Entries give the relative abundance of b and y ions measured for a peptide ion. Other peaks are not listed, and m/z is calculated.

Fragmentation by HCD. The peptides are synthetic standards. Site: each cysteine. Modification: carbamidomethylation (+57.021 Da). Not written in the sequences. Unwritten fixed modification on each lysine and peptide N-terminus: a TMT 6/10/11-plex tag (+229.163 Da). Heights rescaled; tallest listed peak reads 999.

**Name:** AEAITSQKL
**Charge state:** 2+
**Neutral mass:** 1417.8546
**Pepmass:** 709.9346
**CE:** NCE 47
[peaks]
{"mz": 301.207, "int": 400} [b1]
{"mz": 403.253, "int": 20} [y5++]
{"mz": 430.250, "int": 999} [b2]
{"mz": 489.360, "int": 170} [y2]
{"mz": 501.287, "int": 899} [b3]
{"mz": 614.371, "int": 370} [b4]
{"mz": 617.418, "int": 60} [y3]
{"mz": 704.450, "int": 100} [y4]
{"mz": 715.419, "int": 140} [b5]
{"mz": 802.451, "int": 50} [b6]
{"mz": 805.498, "int": 100} [y5]
{"mz": 918.582, "int": 30} [y6]
{"mz": 930.509, "int": 40} [b7]
{"mz": 989.619, "int": 20} [y7]

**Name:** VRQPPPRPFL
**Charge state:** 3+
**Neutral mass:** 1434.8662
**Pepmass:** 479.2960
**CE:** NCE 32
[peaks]
{"mz": 132.102, "int": 182} [y1]
{"mz": 243.174, "int": 999} [b2++]
{"mz": 279.170, "int": 91} [y2]
{"mz": 307.203, "int": 908} [b3++]
{"mz": 329.239, "int": 136} [b1]
{"mz": 355.729, "int": 272} [b4++]
{"mz": 363.719, "int": 91} [y6++]
{"mz": 376.223, "int": 182} [y3]
{"mz": 404.256, "int": 227} [b5++]
{"mz": 412.245, "int": 136} [y7++]
{"mz": 452.782, "int": 45} [b6++]
{"mz": 485.340, "int": 363} [b2]
{"mz": 530.833, "int": 91} [b7++]
{"mz": 629.377, "int": 454} [y5]
{"mz": 726.430, "int": 454} [y6]
{"mz": 823.482, "int": 636} [y7]
{"mz": 951.541, "int": 91} [y8]

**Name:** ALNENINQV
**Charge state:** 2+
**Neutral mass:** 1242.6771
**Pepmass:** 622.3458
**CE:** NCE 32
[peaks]
{"mz": 246.145, "int": 100} [y2]
{"mz": 301.207, "int": 100} [b1]
{"mz": 360.188, "int": 80} [y3]
{"mz": 414.291, "int": 130} [b2]
{"mz": 528.334, "int": 210} [b3]
{"mz": 657.377, "int": 340} [b4]
{"mz": 771.420, "int": 999} [b5]
{"mz": 884.504, "int": 410} [b6]
{"mz": 998.547, "int": 210} [b7]

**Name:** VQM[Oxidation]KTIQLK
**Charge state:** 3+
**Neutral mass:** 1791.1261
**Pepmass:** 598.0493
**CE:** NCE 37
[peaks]
{"mz": 329.239, "int": 999} [b1]
{"mz": 376.276, "int": 999} [y1]
{"mz": 457.297, "int": 473} [b2]
{"mz": 481.299, "int": 158} [b4++]
{"mz": 489.360, "int": 736} [y2]
{"mz": 531.823, "int": 263} [b5++]
{"mz": 588.365, "int": 210} [b6++]
{"mz": 594.908, "int": 473} [y6++]
{"mz": 617.418, "int": 894} [y3]
{"mz": 652.394, "int": 263} [b7++]
{"mz": 668.425, "int": 105} [y7++]
{"mz": 708.936, "int": 158} [b8++]
{"mz": 730.502, "int": 683} [y4]
{"mz": 732.455, "int": 210} [y8++]
{"mz": 831.550, "int": 421} [y5]
{"mz": 1416.865, "int": 368} [b8]

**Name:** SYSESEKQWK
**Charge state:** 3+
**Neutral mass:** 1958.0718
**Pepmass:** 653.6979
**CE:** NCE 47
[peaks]
{"mz": 317.202, "int": 729} [b1]
{"mz": 376.276, "int": 999} [y1]
{"mz": 480.266, "int": 290} [b2]
{"mz": 524.339, "int": 60} [y4++]
{"mz": 562.355, "int": 639} [y2]
{"mz": 567.298, "int": 250} [b3]
{"mz": 635.340, "int": 60} [b7++]
{"mz": 690.414, "int": 320} [y3]
{"mz": 696.340, "int": 410} [b4]
{"mz": 699.369, "int": 100} [b8++]
{"mz": 783.372, "int": 260} [b5]
{"mz": 912.415, "int": 240} [b6]

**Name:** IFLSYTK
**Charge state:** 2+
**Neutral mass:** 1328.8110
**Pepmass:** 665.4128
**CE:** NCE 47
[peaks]
{"mz": 343.254, "int": 999} [b1]
{"mz": 376.276, "int": 320} [y1]
{"mz": 477.323, "int": 230} [y2]
{"mz": 490.323, "int": 480} [b2]
{"mz": 603.407, "int": 150} [b3]
{"mz": 640.387, "int": 80} [y3]
{"mz": 690.439, "int": 110} [b4]
{"mz": 727.419, "int": 120} [y4]
{"mz": 840.503, "int": 40} [y5]
{"mz": 853.502, "int": 10} [b5]
{"mz": 987.571, "int": 30} [y6]

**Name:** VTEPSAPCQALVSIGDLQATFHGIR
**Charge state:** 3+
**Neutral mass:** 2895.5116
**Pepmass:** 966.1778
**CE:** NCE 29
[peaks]
{"mz": 175.119, "int": 50} [y1]
{"mz": 288.203, "int": 10} [y2]
{"mz": 329.239, "int": 40} [b1]
{"mz": 345.224, "int": 80} [y3]
{"mz": 430.286, "int": 30} [b2]
{"mz": 465.251, "int": 10} [y8++]
{"mz": 482.283, "int": 70} [y4]
{"mz": 521.793, "int": 20} [y9++]
{"mz": 559.329, "int": 200} [b3]
{"mz": 607.817, "int": 40} [y11++]
{"mz": 629.352, "int": 60} [y5]
{"mz": 656.382, "int": 20} [b4]
{"mz": 664.359, "int": 20} [y12++]
{"mz": 707.875, "int": 60} [y13++]
{"mz": 730.399, "int": 80} [y6]
{"mz": 743.414, "int": 120} [b5]
{"mz": 757.410, "int": 30} [y14++]
{"mz": 801.437, "int": 130} [y7]
{"mz": 814.451, "int": 999} [b6]
{"mz": 929.495, "int": 140} [y8]
{"mz": 1042.041, "int": 30} [y19++]
{"mz": 1042.579, "int": 170} [y9]
{"mz": 1071.534, "int": 80} [b8]
{"mz": 1157.606, "int": 110} [y10]
{"mz": 1169.602, "int": 20} [y22++]
{"mz": 1199.593, "int": 60} [b9]
{"mz": 1214.628, "int": 509} [y11]
{"mz": 1270.630, "int": 140} [b10]
{"mz": 1327.712, "int": 170} [y12]
{"mz": 1383.714, "int": 80} [b11]
{"mz": 1414.744, "int": 490} [y13]
{"mz": 1482.782, "int": 50} [b12]
{"mz": 1513.812, "int": 230} [y14]
{"mz": 1569.814, "int": 20} [b13]
{"mz": 1626.896, "int": 80} [y15]
{"mz": 1697.933, "int": 30} [y16]

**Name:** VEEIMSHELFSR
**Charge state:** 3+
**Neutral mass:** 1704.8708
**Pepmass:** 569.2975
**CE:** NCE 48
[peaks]
{"mz": 175.119, "int": 190} [y1]
{"mz": 262.151, "int": 70} [y2]
{"mz": 329.239, "int": 210} [b1]
{"mz": 394.706, "int": 10} [y6++]
{"mz": 409.219, "int": 80} [y3]
{"mz": 458.281, "int": 480} [b2]
{"mz": 522.303, "int": 230} [y4]
{"mz": 528.273, "int": 20} [b7++]
{"mz": 587.324, "int": 999} [b3]
{"mz": 651.346, "int": 210} [y5]
{"mz": 700.408, "int": 240} [b4]
{"mz": 788.405, "int": 70} [y6]
{"mz": 831.448, "int": 100} [b5]
{"mz": 875.437, "int": 60} [y7]
{"mz": 918.480, "int": 50} [b6]
{"mz": 1006.477, "int": 30} [y8]

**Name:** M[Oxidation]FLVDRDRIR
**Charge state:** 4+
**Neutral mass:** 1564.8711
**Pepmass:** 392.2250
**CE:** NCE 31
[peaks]
{"mz": 175.119, "int": 247} [y1]
{"mz": 222.656, "int": 422} [y3++]
{"mz": 239.149, "int": 999} [y5+++]
{"mz": 277.491, "int": 21} [y6+++]
{"mz": 280.169, "int": 51} [y4++]
{"mz": 288.203, "int": 72} [y2]
{"mz": 310.514, "int": 51} [y7+++]
{"mz": 348.209, "int": 72} [y8+++]
{"mz": 358.220, "int": 103} [y5++]
{"mz": 377.206, "int": 360} [b1]
{"mz": 397.232, "int": 155} [y9+++]
{"mz": 415.733, "int": 82} [y6++]
{"mz": 426.899, "int": 62} [b8+++]
{"mz": 465.267, "int": 165} [y7++]
{"mz": 521.809, "int": 72} [y8++]
{"mz": 524.274, "int": 330} [b2]
{"mz": 561.794, "int": 41} [b7++]
{"mz": 595.344, "int": 62} [y9++]
{"mz": 637.358, "int": 31} [b3]

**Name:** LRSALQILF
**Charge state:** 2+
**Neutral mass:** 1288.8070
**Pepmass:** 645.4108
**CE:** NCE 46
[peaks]
{"mz": 166.086, "int": 180} [y1]
{"mz": 279.170, "int": 70} [y2]
{"mz": 329.216, "int": 190} [b4++]
{"mz": 343.254, "int": 140} [b1]
{"mz": 385.758, "int": 260} [b5++]
{"mz": 449.787, "int": 999} [b6++]
{"mz": 499.355, "int": 110} [b2]
{"mz": 506.329, "int": 40} [b7++]
{"mz": 586.387, "int": 60} [b3]
{"mz": 657.424, "int": 210} [b4]
{"mz": 770.509, "int": 749} [b5]
{"mz": 898.567, "int": 839} [b6]

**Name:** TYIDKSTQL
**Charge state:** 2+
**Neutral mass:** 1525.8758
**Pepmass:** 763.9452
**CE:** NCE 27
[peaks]
{"mz": 331.218, "int": 294} [b1]
{"mz": 494.281, "int": 176} [b2]
{"mz": 540.329, "int": 176} [b5++]
{"mz": 583.845, "int": 176} [b6++]
{"mz": 607.365, "int": 176} [b3]
{"mz": 634.369, "int": 353} [b7++]
{"mz": 698.398, "int": 999} [b8++]
{"mz": 722.392, "int": 764} [b4]
{"mz": 805.498, "int": 823} [y5]
{"mz": 920.525, "int": 118} [y6]
{"mz": 1033.609, "int": 118} [y7]
{"mz": 1196.672, "int": 118} [y8]

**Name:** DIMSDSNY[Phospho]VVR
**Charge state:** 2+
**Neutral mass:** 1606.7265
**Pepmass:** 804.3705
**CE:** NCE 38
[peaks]
{"mz": 175.119, "int": 729} [y1]
{"mz": 274.187, "int": 130} [y2]
{"mz": 345.197, "int": 999} [b1]
{"mz": 373.256, "int": 70} [y3]
{"mz": 458.281, "int": 380} [b2]
{"mz": 589.322, "int": 300} [b3]
{"mz": 616.285, "int": 40} [y4]
{"mz": 676.354, "int": 100} [b4]
{"mz": 730.328, "int": 40} [y5]
{"mz": 791.381, "int": 460} [b5]
{"mz": 817.360, "int": 589} [y6]
{"mz": 878.413, "int": 110} [b6]
{"mz": 932.387, "int": 50} [y7]
{"mz": 992.456, "int": 210} [b7]
{"mz": 1019.419, "int": 90} [y8]
{"mz": 1150.460, "int": 90} [y9]
{"mz": 1235.485, "int": 70} [b8]
{"mz": 1263.544, "int": 100} [y10]
{"mz": 1334.554, "int": 30} [b9]
{"mz": 1433.622, "int": 40} [b10]

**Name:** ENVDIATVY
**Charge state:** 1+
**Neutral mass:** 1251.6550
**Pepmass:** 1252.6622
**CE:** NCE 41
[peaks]
{"mz": 359.213, "int": 310} [b1]
{"mz": 473.256, "int": 380} [b2]
{"mz": 572.324, "int": 110} [b3]
{"mz": 687.351, "int": 999} [b4]
{"mz": 800.435, "int": 90} [b5]
{"mz": 871.472, "int": 50} [b6]